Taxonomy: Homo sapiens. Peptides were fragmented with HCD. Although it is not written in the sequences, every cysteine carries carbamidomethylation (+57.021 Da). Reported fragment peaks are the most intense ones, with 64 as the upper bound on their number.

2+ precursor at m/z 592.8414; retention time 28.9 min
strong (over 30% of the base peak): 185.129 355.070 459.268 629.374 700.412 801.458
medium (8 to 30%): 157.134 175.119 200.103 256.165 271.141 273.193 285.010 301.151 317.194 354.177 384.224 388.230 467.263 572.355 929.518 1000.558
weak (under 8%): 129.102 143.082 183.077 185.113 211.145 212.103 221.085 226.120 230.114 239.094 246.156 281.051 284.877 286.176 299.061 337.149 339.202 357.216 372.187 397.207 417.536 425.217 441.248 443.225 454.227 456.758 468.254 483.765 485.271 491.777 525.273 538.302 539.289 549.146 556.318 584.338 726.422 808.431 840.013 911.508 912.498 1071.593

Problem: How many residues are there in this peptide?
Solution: A total of 13 residues.

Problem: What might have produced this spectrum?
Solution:
* IAAQTAGIAAAAR (confidence 99%)

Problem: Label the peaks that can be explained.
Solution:
- 143.08: int. AA
- 157.13: a2
- 175.12: y1
- 185.13: b2
- 200.10: int. AQ
- 212.10: int. QT-H2O
- 230.11: int. QT
- 246.16: y2
- 256.17: b3
- 271.14: int. AAQ
- 301.15: int. AQT
- 317.19: y3
- 372.19: int. AAQT
- 384.22: b4
- 388.23: y4
- 459.27: y5
- 467.26: b5-H2O
- 485.27: b5
- 491.78: y11-H2O++
- 538.30: b6-H2O
- 572.36: y6
- 629.37: y7
- 700.41: y8
- 726.42: b8
- 801.46: y9
- 911.51: y10-H2O
- 912.50: y10-NH3
- 929.52: y10
- 1000.56: y11
- 1071.59: y12